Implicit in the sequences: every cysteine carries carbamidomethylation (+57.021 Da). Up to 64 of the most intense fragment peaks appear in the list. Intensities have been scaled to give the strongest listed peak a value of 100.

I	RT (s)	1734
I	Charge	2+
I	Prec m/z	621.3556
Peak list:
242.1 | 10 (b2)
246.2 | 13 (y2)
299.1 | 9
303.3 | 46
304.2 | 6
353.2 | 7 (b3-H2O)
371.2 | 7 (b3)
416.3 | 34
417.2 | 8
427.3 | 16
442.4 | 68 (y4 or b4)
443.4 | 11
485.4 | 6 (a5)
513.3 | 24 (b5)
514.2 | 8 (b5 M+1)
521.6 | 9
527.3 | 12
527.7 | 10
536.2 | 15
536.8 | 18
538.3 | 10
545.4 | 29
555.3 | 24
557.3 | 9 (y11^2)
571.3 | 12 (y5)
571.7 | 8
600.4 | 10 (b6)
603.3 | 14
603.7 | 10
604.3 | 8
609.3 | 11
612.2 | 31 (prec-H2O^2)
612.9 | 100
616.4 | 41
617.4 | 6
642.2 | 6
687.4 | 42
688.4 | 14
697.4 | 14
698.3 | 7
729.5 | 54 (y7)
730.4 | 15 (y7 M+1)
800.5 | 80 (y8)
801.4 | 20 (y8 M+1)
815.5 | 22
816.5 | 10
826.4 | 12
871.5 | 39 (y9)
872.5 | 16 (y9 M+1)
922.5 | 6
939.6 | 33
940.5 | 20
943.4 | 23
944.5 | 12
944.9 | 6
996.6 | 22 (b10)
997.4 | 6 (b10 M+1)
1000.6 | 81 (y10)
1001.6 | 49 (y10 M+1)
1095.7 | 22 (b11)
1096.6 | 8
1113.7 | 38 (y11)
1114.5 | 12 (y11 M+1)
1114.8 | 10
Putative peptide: KIEAASAEPVVK
Assignment confidence: secure, 99%
Modifications: none
Molecular formula: C55H96N14O18
Precursor mass error: -4.9 ppm
Intensity explained: 48%
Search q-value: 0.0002
From protein: 5'-nucleotidase (AB1Y20_008254, A0AB34IWM6)
Organism: Prymnesium parvum
Observed mass: 1240.697 Da

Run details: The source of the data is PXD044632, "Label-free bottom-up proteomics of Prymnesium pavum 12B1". Organism: Prymnesium parvum. The sample: strain: 12B1; material: lyophilized cell pellet; extract: tryptic peptides (urea/SDS lysate). Digestion: trypsin. The instrument in this experiment was Orbitrap Fusion; ions were fragmented by CID. Low-resolution MS/MS; allow 0.5 m/z on fragment masses.